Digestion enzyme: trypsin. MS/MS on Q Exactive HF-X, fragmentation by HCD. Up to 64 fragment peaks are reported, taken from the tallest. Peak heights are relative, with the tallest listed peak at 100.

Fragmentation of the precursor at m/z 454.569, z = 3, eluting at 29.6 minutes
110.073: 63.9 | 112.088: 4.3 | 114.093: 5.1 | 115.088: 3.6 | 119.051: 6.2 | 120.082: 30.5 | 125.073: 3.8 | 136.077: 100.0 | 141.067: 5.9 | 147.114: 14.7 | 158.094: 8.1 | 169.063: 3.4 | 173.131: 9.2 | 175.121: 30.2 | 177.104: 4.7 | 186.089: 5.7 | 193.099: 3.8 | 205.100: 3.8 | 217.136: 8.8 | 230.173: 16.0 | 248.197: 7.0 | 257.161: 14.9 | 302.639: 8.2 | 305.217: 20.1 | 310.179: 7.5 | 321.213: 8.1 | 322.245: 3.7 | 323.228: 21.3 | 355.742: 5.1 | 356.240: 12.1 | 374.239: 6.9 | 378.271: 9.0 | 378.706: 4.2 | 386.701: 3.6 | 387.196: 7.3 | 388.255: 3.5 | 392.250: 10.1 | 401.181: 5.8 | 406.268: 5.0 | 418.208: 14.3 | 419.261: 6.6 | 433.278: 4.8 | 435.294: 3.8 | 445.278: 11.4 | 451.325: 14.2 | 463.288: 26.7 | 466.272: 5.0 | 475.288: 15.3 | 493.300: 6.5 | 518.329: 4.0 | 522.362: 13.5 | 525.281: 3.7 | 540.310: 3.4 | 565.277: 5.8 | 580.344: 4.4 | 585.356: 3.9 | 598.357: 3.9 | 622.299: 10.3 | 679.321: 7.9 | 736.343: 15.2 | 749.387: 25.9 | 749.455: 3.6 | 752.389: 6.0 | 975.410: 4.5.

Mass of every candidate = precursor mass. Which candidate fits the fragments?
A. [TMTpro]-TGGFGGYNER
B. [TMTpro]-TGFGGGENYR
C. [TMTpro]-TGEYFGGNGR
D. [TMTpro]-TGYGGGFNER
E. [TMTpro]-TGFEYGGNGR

D. b and y ions with a match: 4 for A, 3 for B, 3 for C, 8 for D and 3 for E.

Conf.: almost certain
Peaks accounted for:
- immonium R-NH3, 112.09
- immonium F, 120.08
- immonium Y, 136.08
- y1-NH3, 158.09
- y1, 175.12
- int. GF-CO, 177.10
- int. GF, 205.10
- whole tag, 305.22
- a1, 378.27
- y3-NH3, 401.18
- b1, 406.27
- y3, 418.21
- a2, 435.29
- b2-H2O, 445.28
- b2, 463.29
- y4, 565.28
- a3, 598.36
- y5, 622.30
- y6, 679.32
- y7, 736.34